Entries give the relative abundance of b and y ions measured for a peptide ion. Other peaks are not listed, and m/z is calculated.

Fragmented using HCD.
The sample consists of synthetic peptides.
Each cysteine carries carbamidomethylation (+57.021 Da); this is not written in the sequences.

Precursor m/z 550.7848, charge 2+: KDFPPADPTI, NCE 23
132.102 : 50.6 "y1" | 233.150 : 18.5 "y2" | 244.129 : 6.6 "b2" | 330.202 : 82.9 "y3" | 386.187 : 3.1 "b7++" | 391.198 : 46.9 "b3" | 434.714 : 20.5 "b8++" | 445.229 : 28.5 "y4" |
485.237 : 34.6 "b9++" | 488.250 : 28.1 "b4" | 516.266 : 3.5 "y5" | 585.303 : 4.0 "b5" | 613.319 : 42.5 "y6" | 656.340 : 35.1 "b6" | 710.372 : 42.7 "y7" | 771.367 : 100.0 "b7" |
857.440 : 5.7 "y8" | 868.420 : 6.8 "b8" | 969.468 : 48.5 "b9"

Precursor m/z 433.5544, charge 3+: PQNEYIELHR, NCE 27
156.593 : 3.9 "y2++" | 175.119 : 16.2 "y1" | 213.135 : 9.5 "y3++" | 226.119 : 13.2 "b2" | 277.656 : 4.6 "y4++" | 312.178 : 27.2 "y2" | 334.198 : 5.8 "y5++" | 340.162 : 11.2 "b3" |
415.730 : 2.3 "y6++" | 425.262 : 48.9 "y3" | 469.204 : 54.6 "b4" | 480.251 : 0.8 "y7++" | 537.272 : 9.6 "y8++" | 554.305 : 100.0 "y4" | 562.772 : 0.7 "b9++" | 601.302 : 2.9 "y9++" |
632.267 : 44.1 "b5" | 667.389 : 24.3 "y5" | 745.352 : 7.5 "b6" | 830.452 : 5.6 "y6" | 874.394 : 3.7 "b7" | 959.495 : 1.5 "y7" | 987.478 : 0.4 "b8" | 1073.537 : 0.4 "y8"

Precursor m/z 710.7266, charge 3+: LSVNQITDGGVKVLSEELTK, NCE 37
147.113 : 65.4 "y1" | 201.123 : 97.7 "b2" | 248.160 : 100.0 "y2" | 361.245 : 37.1 "y3" | 414.235 : 13.5 "b4" | 490.287 : 27.2 "y4" | 523.808 : 9.1 "y9++" | 542.293 : 14.6 "b5" |
619.330 : 15.7 "y5" | 630.364 : 38.4 "y12++" | 687.877 : 26.3 "y13++" | 706.362 : 59.6 "y6" | 738.401 : 95.4 "y14++" | 794.943 : 57.0 "y15++" | 819.446 : 74.6 "y7" | 858.973 : 16.8 "y16++" |
915.994 : 39.4 "y17++" | 918.514 : 58.3 "y8" | 965.528 : 10.1 "y18++" | 1009.044 : 9.0 "y19++" | 1046.609 : 44.3 "y9" | 1259.721 : 26.5 "y12" | 1374.747 : 22.0 "y13" | 1475.795 : 45.6 "y14" |
1588.879 : 11.0 "y15"

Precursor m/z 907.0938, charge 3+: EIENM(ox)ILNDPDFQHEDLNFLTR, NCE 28
175.119 : 3.6 "y1" | 243.134 : 6.2 "b2" | 276.167 : 3.8 "y2" | 372.177 : 2.3 "b3" | 389.251 : 3.7 "y3" | 486.219 : 4.3 "b4" | 536.319 : 2.2 "y4" | 572.791 : 7.2 "y9++" |
633.255 : 7.5 "b5" | 636.820 : 1.0 "y10++" | 650.362 : 3.6 "y5" | 710.354 : 10.3 "y11++" | 746.339 : 1.9 "b6" | 763.446 : 9.0 "y6" | 767.868 : 1.9 "y12++" | 816.394 : 100.0 "y13++" |
859.423 : 0.7 "b7" | 873.908 : 18.8 "y14++" | 878.473 : 9.1 "y7" | 930.929 : 31.8 "y15++" | 987.471 : 54.6 "y16++" | 1007.516 : 13.4 "y8" | 1044.013 : 25.0 "y17++" | 1117.531 : 5.2 "y18++" |
1144.575 : 18.2 "y9" | 1174.552 : 6.4 "y19++" | 1239.074 : 3.0 "y20++" | 1272.633 : 5.5 "y10" | 1419.702 : 4.4 "y11" | 1631.781 : 4.8 "y13"

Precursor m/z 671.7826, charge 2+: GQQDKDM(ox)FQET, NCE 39
120.066 : 65.7 "y1" | 186.087 : 100.0 "b2" | 249.108 : 6.7 "y2" | 314.146 : 13.0 "b3" | 336.651 : 6.6 "b6++" | 377.167 : 4.5 "y3" | 429.173 : 13.9 "b4" | 483.703 : 3.3 "b8++" |
524.235 : 1.8 "y4" | 557.268 : 5.5 "b5" | 579.243 : 1.2 "y9++" | 672.295 : 25.0 "b6" | 819.330 : 17.0 "b7" | 914.392 : 1.3 "y7" | 966.399 : 6.0 "b8" | 1094.457 : 1.0 "b9"

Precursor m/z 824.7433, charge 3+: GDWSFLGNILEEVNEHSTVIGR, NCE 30
173.056 : 3.6 "b2" | 175.119 : 7.2 "y1" | 232.140 : 25.3 "y2" | 345.224 : 15.4 "y3" | 359.135 : 9.9 "b3" | 444.293 : 3.7 "y4" | 446.167 : 11.6 "b4" | 506.762 : 4.0 "y9++" |
545.341 : 3.7 "y5" | 556.296 : 2.6 "y10++" | 620.818 : 4.4 "y11++" | 632.373 : 21.9 "y6" | 685.339 : 16.3 "y12++" | 706.320 : 4.5 "b6" | 741.881 : 44.1 "y13++" | 769.432 : 22.4 "y7" |
798.423 : 17.0 "y14++" | 855.444 : 13.1 "y15++" | 883.955 : 100.0 "y16++" | 898.474 : 12.3 "y8" | 940.497 : 54.6 "y17++" | 1012.517 : 40.7 "y9" | 1014.031 : 17.9 "y18++" | 1057.547 : 22.5 "y19++" |
1111.585 : 21.7 "y10" | 1240.628 : 21.8 "y11" | 1369.671 : 25.2 "y12" | 1482.755 : 20.5 "y13"

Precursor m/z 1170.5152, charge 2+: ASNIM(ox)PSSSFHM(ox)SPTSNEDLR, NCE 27
175.119 : 11.0 "y1" | 273.119 : 13.6 "b3" | 288.203 : 100.0 "y2" | 386.203 : 16.5 "b4" | 403.230 : 11.0 "y3" | 532.273 : 8.0 "y4" | 533.239 : 41.5 "b5" | 630.292 : 5.5 "b6" |
733.348 : 9.5 "y6" | 804.356 : 7.1 "b8" | 904.399 : 84.6 "y16++" | 904.883 : 54.4 "b17++" | 931.448 : 35.3 "y8" | 977.917 : 24.4 "y17++" | 1018.480 : 48.8 "y9" | 1034.459 : 14.7 "y18++" |
1091.481 : 11.6 "y19++" | 1134.997 : 5.7 "y20++" | 1165.515 : 24.7 "y10" | 1175.515 : 16.5 "b11" | 1302.574 : 27.2 "y11" | 1322.550 : 19.6 "b12" | 1409.582 : 12.9 "b13" | 1449.643 : 8.8 "y12" |
1536.675 : 5.9 "y13" | 1623.707 : 7.2 "y14" | 1710.739 : 5.9 "y15" | 1807.792 : 50.0 "y16" | 1808.758 : 35.3 "b17" | 1954.827 : 8.5 "y17"

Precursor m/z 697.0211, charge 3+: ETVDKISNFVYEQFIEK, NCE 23
147.113 : 5.4 "y1" | 231.098 : 3.0 "b2" | 276.155 : 7.1 "y2" | 389.239 : 3.1 "y3" | 397.208 : 0.9 "y6++" | 444.227 : 1.1 "b8++" | 478.740 : 25.2 "y7++" | 517.761 : 17.5 "b9++" |
528.274 : 7.3 "y8++" | 536.308 : 7.0 "y4" | 567.295 : 8.4 "b10++" | 573.288 : 1.0 "b5" | 601.808 : 3.2 "y9++" | 648.827 : 1.2 "b11++" | 664.366 : 11.3 "y5" | 686.372 : 3.4 "b6" |
713.348 : 1.0 "b12++" | 773.404 : 1.2 "b7" | 793.409 : 22.0 "y6" | 880.449 : 6.0 "y14++" | 887.447 : 8.6 "b8" | 929.983 : 12.2 "y15++" | 956.472 : 100.0 "y7" | 971.975 : 2.7 "b16++" |
980.507 : 1.2 "y16++" | 1034.515 : 18.9 "b9" | 1055.541 : 14.2 "y8" | 1133.584 : 7.3 "b10" | 1202.609 : 1.3 "y9"

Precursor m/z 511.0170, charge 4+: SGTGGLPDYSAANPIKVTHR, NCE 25
145.061 : 4.5 "b2" | 175.119 : 3.3 "y1" | 246.108 : 3.8 "b3" | 303.130 : 1.2 "b4" | 360.151 : 4.6 "b5" | 369.552 : 2.1 "y10+++" | 398.563 : 9.2 "y11+++" | 413.226 : 2.8 "y3" |
425.767 : 7.5 "y7++" | 452.918 : 14.1 "y12+++" | 473.235 : 17.8 "b6" | 482.788 : 7.5 "y8++" | 491.260 : 2.3 "y13+++" | 518.307 : 30.8 "y9++" | 523.611 : 83.3 "y14+++" | 553.825 : 58.8 "y10++" |
561.306 : 1.0 "y15+++" | 570.288 : 1.5 "b7" | 597.341 : 100.0 "y11++" | 633.002 : 1.1 "y18+++" | 640.389 : 3.4 "y5" | 678.873 : 32.7 "y12++" | 685.315 : 11.2 "b8" | 736.386 : 16.1 "y13++" |
784.913 : 17.8 "y14++" | 848.378 : 2.1 "b9" | 850.526 : 2.9 "y7"

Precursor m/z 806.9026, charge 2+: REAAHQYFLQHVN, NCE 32
133.061 : 18.1 "y1" | 232.129 : 8.8 "y2" | 347.175 : 12.2 "b6++" | 369.188 : 51.1 "y3" | 428.707 : 24.2 "b7++" | 497.247 : 8.2 "y4" | 502.241 : 36.7 "b8++" | 558.783 : 39.4 "b9++" |
565.284 : 16.7 "b5" | 622.812 : 72.9 "b10++" | 691.342 : 100.0 "b11++" | 693.343 : 20.6 "b6" | 740.876 : 39.8 "b12++" | 856.406 : 17.4 "b7" | 1003.474 : 19.2 "b8" | 1116.558 : 33.3 "b9" |
1244.617 : 91.4 "b10"